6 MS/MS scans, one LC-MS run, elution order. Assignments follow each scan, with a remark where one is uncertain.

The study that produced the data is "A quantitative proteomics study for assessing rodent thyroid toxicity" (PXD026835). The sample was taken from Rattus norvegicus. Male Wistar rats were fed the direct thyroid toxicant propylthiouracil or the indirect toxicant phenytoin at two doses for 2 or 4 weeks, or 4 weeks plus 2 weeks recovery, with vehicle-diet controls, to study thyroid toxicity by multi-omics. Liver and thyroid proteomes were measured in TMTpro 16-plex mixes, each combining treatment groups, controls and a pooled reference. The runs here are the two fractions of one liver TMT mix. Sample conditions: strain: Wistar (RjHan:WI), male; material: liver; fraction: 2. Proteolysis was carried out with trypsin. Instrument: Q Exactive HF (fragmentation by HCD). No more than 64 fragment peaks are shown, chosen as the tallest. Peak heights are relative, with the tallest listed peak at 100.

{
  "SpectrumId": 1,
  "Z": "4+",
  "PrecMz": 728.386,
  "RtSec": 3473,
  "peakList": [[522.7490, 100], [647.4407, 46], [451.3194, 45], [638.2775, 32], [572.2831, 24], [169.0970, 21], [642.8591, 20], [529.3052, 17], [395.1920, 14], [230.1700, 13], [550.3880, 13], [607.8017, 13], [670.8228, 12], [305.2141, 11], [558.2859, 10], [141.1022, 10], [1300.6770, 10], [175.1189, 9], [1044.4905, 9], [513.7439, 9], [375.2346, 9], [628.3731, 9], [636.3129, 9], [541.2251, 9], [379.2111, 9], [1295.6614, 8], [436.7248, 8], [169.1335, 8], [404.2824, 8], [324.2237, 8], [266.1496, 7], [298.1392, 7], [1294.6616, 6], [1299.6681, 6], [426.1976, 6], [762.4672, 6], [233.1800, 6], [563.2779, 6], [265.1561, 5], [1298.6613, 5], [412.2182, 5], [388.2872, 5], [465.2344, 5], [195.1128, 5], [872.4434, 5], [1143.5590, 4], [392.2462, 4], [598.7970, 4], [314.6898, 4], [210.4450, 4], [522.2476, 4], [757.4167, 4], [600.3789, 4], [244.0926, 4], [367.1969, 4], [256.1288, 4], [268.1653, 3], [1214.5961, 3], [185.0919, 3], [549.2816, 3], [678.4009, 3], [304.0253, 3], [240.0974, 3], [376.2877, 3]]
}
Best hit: [+304.2071]-SHVEDGDVAGSPAVPPAEQDPVK[+304.2071] with an M+1 precursor
How sure: 0.99
Also possible: none close
Bond coverage: 15 of 22
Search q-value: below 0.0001
Taxon: Rattus norvegicus
Order taken from the database: S11-V14, P15-Q19
Marked peaks:
141.1022	int. PA-CO
169.0970	int. PA
185.0919	int. SP
195.1128	int. PP
244.0926	int. QD
256.1288	int. SPA
265.1561	b2^2
266.1496	int. PPA
268.1653	int. PAV
298.1392	int. PAE
305.2141	intact tag
314.6898	b3^2
324.2237	y3^2
379.2111	b4^2
392.2462	b1
395.1920	int. PPAE
426.1976	int. PAEQ
436.7248	b5^2
451.3194	y1
465.2344	b6^2
513.7439	b7-H2O^2
522.7490	b7^2
529.3052	b2
541.2251	int. PAEQD
550.3880	y2
563.2779	b8-H2O^2
572.2831	b8^2
598.7970	b9-H2O^2
600.3789	a3
607.8017	b9^2
628.3731	b3
636.3129	b10^2
638.2775	int. PPAEQD
642.8591	y9^2
647.4407	y3
670.8228	b11-H2O^2
757.4167	b4
762.4672	y4
872.4434	b5
1044.4905	b7
1143.5590	b8
1214.5961	b9

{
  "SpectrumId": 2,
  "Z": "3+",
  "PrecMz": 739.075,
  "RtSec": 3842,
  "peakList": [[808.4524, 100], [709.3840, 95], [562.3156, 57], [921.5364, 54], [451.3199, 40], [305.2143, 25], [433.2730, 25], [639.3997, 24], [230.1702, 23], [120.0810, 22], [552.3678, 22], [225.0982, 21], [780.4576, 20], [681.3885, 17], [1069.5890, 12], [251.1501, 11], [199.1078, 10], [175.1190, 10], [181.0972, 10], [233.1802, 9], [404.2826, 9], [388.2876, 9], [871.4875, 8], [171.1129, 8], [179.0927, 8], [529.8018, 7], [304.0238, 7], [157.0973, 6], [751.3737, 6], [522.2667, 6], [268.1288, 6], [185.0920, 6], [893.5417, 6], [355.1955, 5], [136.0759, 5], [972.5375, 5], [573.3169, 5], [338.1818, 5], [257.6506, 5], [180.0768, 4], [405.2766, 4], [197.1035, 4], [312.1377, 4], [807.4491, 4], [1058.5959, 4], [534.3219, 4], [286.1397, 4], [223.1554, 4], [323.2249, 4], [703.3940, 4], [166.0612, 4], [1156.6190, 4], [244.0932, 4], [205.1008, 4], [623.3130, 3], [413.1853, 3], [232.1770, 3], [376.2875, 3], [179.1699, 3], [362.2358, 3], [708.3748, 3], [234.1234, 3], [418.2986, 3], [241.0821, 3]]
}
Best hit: [+304.2071]-QEFVIHSPTMTSTK[+304.2071] with an M+1 precursor
How sure: 0.99
Also possible: none close
Bond coverage: 12 of 13
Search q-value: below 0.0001
Taxon: Rattus norvegicus
Order taken from the database: M10-T11
Marked peaks:
120.0810	Imm-F
157.0973	int. SP-CO
171.1129	int. PT-CO
181.0972	int. PT-H2O
185.0920	int. SP
197.1035	int. HS-CO
199.1078	int. PT
223.1554	int. IH-CO
225.0982	int. HS
251.1501	int. IH
268.1288	int. SPT-H2O
286.1397	int. SPT
305.2143	intact tag
338.1818	int. IHS
405.2766	a1
433.2730	b1
451.3199	y1
529.8018	b6^2
534.3219	a2
552.3678	y2
562.3156	b2
573.3169	b7^2
639.3997	y3
681.3885	a3
709.3840	b3
780.4576	a4
808.4524	b4
871.4875	y5
893.5417	a5
921.5364	b5
972.5375	y6
1058.5959	b6
1069.5890	y7
1156.6190	y8

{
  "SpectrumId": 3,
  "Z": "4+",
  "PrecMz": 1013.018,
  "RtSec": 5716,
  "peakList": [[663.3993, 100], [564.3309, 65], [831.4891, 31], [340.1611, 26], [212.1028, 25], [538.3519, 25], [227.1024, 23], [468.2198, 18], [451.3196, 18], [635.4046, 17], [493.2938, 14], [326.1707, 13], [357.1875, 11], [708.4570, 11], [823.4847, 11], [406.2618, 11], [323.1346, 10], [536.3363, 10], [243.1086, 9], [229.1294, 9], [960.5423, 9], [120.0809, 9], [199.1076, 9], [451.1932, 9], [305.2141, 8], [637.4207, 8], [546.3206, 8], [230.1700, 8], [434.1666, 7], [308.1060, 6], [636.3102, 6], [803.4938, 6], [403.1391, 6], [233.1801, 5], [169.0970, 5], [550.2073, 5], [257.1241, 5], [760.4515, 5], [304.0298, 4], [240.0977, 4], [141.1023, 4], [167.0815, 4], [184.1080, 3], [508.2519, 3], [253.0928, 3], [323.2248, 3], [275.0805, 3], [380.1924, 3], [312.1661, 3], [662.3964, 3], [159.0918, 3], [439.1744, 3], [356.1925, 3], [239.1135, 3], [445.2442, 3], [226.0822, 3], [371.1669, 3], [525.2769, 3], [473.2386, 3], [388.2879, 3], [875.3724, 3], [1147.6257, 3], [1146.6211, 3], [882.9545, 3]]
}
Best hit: [+304.2071]-TSAVPAPNQQPEVFC[+57.0215]NQIFINNEWHDAVSK[+304.2071]
How sure: 0.90
Also possible: none close
Bond coverage: 13 of 29
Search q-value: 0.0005
Taxon: Rattus norvegicus
Specificity: one end was not made by the enzyme
Order taken from the database: P7-E23
Marked peaks:
120.0809	Imm-F
141.1023	int. PA-CO
159.0918	Imm-W
169.0970	int. PA
184.1080	int. PN-CO
199.1076	int. PE-CO
212.1028	int. PN
227.1024	int. PE
229.1294	int. QQ-CO
243.1086	int. NQ
253.0928	int. HD
257.1241	int. QQ
275.0805	int. C[+57.0215]N
305.2141	intact tag
308.1060	int. FC[+57.0215]
326.1707	int. PEV
340.1611	int. PNQ
356.1925	int. NQI
371.1669	int. NQQ
380.1924	int. PAPN
403.1391	int. C[+57.0215]NQ
406.2618	b1
439.1744	int. WHD
451.3196	y1
468.2198	int. PNQQ
473.2386	int. PEVF
493.2938	b2
508.2519	int. PAPNQ
536.3363	a3
538.3519	y2
546.3206	b3-H2O
550.2073	int. FC[+57.0215]NQ
564.3309	b3
635.4046	a4
636.3102	int. PAPNQQ
637.4207	y3
663.3993	b4
708.4570	y4
760.4515	b5
803.4938	a6
823.4847	y5
831.4891	b6
960.5423	y6
1146.6211	y7
1147.6257	y7 M+1

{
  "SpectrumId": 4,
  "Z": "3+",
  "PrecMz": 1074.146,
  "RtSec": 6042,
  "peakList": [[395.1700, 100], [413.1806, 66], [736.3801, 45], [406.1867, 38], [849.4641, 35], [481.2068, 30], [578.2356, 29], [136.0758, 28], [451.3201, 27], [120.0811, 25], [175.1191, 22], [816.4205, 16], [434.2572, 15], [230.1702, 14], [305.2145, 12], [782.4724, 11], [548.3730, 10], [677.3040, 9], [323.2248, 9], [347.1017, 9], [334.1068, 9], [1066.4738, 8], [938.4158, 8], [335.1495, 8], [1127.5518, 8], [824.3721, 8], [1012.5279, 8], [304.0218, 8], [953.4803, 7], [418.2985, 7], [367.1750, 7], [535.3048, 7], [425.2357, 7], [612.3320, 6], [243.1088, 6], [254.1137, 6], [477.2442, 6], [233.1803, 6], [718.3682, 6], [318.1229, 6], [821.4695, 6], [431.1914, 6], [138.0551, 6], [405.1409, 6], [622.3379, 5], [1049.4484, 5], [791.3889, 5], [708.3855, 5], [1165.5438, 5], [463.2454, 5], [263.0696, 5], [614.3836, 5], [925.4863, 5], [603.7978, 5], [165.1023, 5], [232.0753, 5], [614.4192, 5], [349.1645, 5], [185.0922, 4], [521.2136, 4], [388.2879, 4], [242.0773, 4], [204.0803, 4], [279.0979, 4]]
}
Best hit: [+304.2071]-ETSNIYDGSAFC[+57.0215]ADM[+15.9949]AVQNFVGDAC[+57.0215]R with an M+2 precursor
How sure: 0.99
Also possible: none close
Bond coverage: 17 of 25
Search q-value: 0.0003
Taxon: Rattus norvegicus
Order taken from the database: G8-A16
Marked peaks:
120.0811	Imm-F
136.0758	Imm-Y
175.1191	y1
204.0803	int. C[+57.0215]A-CO
232.0753	int. C[+57.0215]A
243.1088	int. QN
263.0696	int. DM[+15.9949]
279.0979	int. YD
305.2145	intact tag
318.1229	y2-NH3
334.1068	int. ADM[+15.9949]
335.1495	y2
347.1017	int. C[+57.0215]AD
405.1409	int. ADM[+15.9949]A
406.1867	y3
434.2572	b1
521.2136	y4
535.3048	b2
578.2356	y5
622.3379	b3
677.3040	y6
708.3855	a4
718.3682	b4-H2O
736.3801	b4
821.4695	a5
824.3721	y7
849.4641	b5
938.4158	y8
1012.5279	b6
1049.4484	y9-NH3
1066.4738	y9
1127.5518	b7
1165.5438	y10

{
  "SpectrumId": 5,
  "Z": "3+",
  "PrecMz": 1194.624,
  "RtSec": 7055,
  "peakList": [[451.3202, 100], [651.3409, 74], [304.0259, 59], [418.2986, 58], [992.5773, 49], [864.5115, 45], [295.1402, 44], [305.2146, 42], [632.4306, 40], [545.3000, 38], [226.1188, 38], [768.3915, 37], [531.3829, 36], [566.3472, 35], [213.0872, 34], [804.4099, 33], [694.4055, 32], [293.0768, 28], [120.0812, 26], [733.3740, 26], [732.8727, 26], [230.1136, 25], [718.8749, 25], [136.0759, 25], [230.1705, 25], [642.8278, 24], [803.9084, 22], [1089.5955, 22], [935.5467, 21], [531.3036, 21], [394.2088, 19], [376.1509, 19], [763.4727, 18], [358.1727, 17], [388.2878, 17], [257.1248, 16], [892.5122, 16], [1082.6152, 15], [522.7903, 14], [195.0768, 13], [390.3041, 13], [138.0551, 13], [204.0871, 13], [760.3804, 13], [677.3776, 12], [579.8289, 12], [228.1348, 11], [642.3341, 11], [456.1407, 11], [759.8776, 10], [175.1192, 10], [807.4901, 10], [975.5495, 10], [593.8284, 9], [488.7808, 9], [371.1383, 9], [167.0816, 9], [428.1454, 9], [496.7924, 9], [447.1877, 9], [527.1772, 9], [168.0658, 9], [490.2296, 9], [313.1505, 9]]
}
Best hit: [+304.2071]-LLTMEM[+15.9949]NPDYAAITQQMLNFAGLQDK[+304.2071] with an M+1 precursor
How sure: 0.60
Also possible: [+304.2071]-LLTMEMNPDYAAITQQM[+15.9949]LNFAGLQDK[+304.2071] with an M+1 precursor (0.25)
Positional isomers that this scan does not fully resolve.
Taxon: Rattus norvegicus
Marked peaks for the first candidate:
120.0812	Imm-F
136.0759	Imm-Y
305.2146	intact tag
358.1727	int. TQQ
376.1509	int. PDY
390.3041	a1
418.2986	b1
447.1877	int. PDYA
451.3202	y1
531.3829	b2
566.3472	y2
632.4306	b3
677.3776	y3-NH3
694.4055	y3
763.4727	b4
807.4901	y4
864.5115	y5
892.5122	b5
935.5467	y6
975.5495	b6-CH4SO
1082.6152	y7
1089.5955	b7-CH4SO

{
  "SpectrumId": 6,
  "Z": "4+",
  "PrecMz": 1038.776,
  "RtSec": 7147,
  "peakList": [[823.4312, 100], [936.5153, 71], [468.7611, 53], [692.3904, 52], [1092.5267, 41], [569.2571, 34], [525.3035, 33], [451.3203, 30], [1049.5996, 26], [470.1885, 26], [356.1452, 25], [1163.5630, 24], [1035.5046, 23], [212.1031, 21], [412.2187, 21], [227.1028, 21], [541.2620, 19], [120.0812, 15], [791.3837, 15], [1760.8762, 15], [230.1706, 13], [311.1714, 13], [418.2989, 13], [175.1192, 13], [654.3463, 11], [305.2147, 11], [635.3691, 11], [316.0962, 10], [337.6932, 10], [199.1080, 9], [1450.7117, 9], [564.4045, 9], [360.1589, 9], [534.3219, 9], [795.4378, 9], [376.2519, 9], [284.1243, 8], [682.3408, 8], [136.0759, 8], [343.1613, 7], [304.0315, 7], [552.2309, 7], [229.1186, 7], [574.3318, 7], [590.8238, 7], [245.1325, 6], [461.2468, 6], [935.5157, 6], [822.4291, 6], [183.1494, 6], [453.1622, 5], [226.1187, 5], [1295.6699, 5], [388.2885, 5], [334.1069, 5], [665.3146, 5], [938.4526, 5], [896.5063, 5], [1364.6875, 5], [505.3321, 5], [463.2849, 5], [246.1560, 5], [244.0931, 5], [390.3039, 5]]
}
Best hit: [+304.2071]-ASATGMIIMDSVEVPEENVLPNVSSLAGPFGC[+57.0215]LNTAR with an M+1 precursor
How sure: 0.98
Also possible: none close
Bond coverage: 21 of 36
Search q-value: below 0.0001
Taxon: Rattus norvegicus
Order taken from the database: M9-D10, S11-L20, P21-V23, S25-L26, G31-C32, N34-T35
Marked peaks:
120.0812	Imm-F
175.1192	y1
199.1080	int. PE-CO
212.1031	int. PN
226.1187	int. AGP
227.1028	int. PE
229.1186	int. VE
244.0931	int. EN
245.1325	int. MI
246.1560	y2
305.2147	intact tag
311.1714	int. PNV
316.0962	int. MDS-H2O
334.1069	int. MDS
343.1613	int. ENV
356.1452	int. PEE
360.1589	int. IMD
376.2519	b1
461.2468	y4
463.2849	b2
470.1885	int. PEEN
534.3219	b3
569.2571	int. PEENV
574.3318	y5
635.3691	b4
682.3408	y13^2
692.3904	b5
791.3837	y7
795.4378	a6
823.4312	b6
936.5153	b7
938.4526	y8
1035.5046	y9
1049.5996	b8
1092.5267	y10
1163.5630	y11
1295.6699	b10
1364.6875	b11-H2O
1450.7117	y14
1760.8762	y17